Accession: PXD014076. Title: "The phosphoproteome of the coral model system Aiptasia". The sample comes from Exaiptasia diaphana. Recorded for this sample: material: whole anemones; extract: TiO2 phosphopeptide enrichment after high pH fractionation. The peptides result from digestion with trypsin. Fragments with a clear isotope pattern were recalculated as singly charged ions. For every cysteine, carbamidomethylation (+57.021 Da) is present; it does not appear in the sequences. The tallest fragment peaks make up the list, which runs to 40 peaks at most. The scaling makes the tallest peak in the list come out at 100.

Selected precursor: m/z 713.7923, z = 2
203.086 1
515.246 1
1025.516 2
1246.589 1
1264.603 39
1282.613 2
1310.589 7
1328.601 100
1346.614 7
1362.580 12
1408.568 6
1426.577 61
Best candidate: S[Phospho]M[Oxidation]SRTGSFGSTGR [less likely]; or SM[Oxidation]S[Phospho]RTGSFGSTGR [less likely]
The fragments leave the site open.
Assignments, taking the likeliest candidate: 1025.516 y10, 1426.577 precursor